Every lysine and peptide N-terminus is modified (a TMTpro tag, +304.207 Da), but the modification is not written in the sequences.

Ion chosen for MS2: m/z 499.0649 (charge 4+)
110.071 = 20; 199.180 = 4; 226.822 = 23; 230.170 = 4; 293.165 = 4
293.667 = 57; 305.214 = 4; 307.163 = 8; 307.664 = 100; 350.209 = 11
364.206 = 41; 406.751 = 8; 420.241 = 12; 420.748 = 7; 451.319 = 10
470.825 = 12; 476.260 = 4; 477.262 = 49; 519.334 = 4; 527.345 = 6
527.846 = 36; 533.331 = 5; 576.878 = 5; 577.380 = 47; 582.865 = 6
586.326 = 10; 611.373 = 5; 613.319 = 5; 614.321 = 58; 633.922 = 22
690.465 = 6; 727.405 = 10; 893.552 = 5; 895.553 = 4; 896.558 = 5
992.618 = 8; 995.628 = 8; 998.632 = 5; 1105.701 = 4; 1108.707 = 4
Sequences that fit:
#1 DGHLIVNGKK (99%)
Mods: only the fixed ones | Calculated mass: 1992.2302 Da | Intensity explained: 69% | Bond coverage: 8 of 9 | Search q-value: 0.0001 | Observed mass: 1992.230 Da
Peak assignments: 451.319 y1 | 470.825 y3^2 | 527.846 y4^2 | 577.380 y5^2 | 633.922 y6^2 | 690.465 y7^2 | 420.241 b1 | 477.262 b2 | 614.321 b3 | 307.664 b3^2 | 727.405 b4 | 364.206 b4^2 | 420.748 b5^2 | 519.334 y4-NH3^2 | 586.326 a3 | 110.071 H immonium | 305.214 tag ion

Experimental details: The protein sample was treated with trypsin for digestion. The experiment used Orbitrap Fusion Lumos as its mass spectrometer.